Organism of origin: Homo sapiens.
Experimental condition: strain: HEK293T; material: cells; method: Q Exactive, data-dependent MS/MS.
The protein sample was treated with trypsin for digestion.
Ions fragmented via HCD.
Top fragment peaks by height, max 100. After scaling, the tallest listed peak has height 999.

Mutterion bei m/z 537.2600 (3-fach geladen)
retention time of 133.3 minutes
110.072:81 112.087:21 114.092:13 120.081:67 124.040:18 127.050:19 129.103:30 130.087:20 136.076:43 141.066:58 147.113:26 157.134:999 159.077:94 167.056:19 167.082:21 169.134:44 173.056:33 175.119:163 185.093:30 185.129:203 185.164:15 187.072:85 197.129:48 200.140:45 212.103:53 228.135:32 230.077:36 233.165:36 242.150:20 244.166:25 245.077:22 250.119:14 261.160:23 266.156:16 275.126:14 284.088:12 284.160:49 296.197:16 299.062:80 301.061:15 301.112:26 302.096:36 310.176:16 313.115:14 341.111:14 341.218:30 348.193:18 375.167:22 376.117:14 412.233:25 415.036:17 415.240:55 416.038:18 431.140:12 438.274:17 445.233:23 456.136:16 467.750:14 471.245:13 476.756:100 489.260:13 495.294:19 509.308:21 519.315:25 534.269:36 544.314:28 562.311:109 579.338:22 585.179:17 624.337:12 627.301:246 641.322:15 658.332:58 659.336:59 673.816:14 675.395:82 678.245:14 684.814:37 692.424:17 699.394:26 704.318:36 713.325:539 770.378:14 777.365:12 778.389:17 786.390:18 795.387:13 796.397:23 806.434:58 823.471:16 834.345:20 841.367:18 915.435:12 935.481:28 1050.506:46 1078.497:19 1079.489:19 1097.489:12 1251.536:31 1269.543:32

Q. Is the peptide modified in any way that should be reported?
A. No, none to report.

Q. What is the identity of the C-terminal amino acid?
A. Arginine (R)

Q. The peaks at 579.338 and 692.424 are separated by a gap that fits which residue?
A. It works out to 113.086, which fits leucine or isoleucine (L/I) (residue mass 113.084).

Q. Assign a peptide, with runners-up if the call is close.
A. AIGDGEDEMLFTRR
Confidence: 99%

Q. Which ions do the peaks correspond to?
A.
m/z 112.087: Imm-R-17
m/z 120.081: Imm-F
m/z 157.134: a2
m/z 159.077: int GE-28
m/z 173.056: int GD
m/z 175.119: y1
m/z 185.129: b2
m/z 187.072: int GE
m/z 230.077: int GDG
m/z 242.150: b3
m/z 245.077: int ED
m/z 284.088: int DGE-18
m/z 302.096: int DGE
m/z 376.117: int DEM
m/z 412.233: y6^2
m/z 415.240: y3-17
m/z 431.140: int GEDE
m/z 467.750: y7-18^2
m/z 476.756: y7^2
m/z 534.269: y8^2
m/z 562.311: y4-17
m/z 579.338: y4
m/z 627.301: y10^2
m/z 675.395: y5-17
m/z 684.814: y11^2
m/z 692.424: y5
m/z 704.318: y12-18^2
m/z 713.325: y12^2
m/z 806.434: y6-17
m/z 935.481: y7-17
m/z 1050.506: y8-17
Likely interfering peptide: FLSPVVPNYDNVHPNYHK [z=4] - y1 147.113, b2 261.160, b3 348.193, b5 544.314, y5 658.332, y6 795.387